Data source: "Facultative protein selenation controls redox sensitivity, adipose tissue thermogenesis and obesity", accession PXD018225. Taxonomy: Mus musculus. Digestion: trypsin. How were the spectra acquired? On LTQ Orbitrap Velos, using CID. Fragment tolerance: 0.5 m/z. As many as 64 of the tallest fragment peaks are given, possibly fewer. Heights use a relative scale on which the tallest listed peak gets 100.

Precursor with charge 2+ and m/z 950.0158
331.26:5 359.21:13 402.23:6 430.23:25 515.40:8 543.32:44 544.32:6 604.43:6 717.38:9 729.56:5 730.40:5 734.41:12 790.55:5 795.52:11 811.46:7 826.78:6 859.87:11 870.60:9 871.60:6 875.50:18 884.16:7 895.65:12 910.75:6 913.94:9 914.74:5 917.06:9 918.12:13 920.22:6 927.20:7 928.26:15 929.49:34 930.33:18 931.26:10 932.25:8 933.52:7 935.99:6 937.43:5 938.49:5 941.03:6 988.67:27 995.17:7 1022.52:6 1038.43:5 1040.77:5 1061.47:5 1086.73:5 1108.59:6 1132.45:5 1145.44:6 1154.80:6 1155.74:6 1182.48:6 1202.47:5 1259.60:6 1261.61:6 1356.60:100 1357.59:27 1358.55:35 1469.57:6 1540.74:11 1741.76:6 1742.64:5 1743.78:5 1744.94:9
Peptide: [TMT6plex]-EALPGGC[Nethylmaleimide]SLIC[Nethylmaleimide]K[TMT6plex] (0.99)
PTMs: a TMT 6/10/11-plex tag on the N-terminus, N-ethylmaleimide on C7, N-ethylmaleimide on C11 and a TMT 6/10/11-plex tag on K12
Molecular formula: C78[13C]8H141N17[15N]2O24S2
Theoretical neutral mass: 1898.0047 Da
Error: +6.5 ppm
Intensity explained: 40%
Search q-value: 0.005
Protein: Protein ABHD15 (Abhd15, Q5F2F2)
Observed mass: 1898.017 Da
Residues the ladder does not order: C7-L9, C11-K12
Matched peaks: y2 = 604.43; y3 = 717.38; y6 = 1145.44; y7 = 1202.47; y8 = 1259.60; y9 = 1356.60; y11 = 1540.74; b1 = 359.21; b2 = 430.23; b3 = 543.32; b9 = 1182.48; a1 = 331.26; a2 = 402.23; a3 = 515.40; precursor-H2O²⁺ = 941.03; b3 iso1 = 544.32; y9 iso1 = 1357.59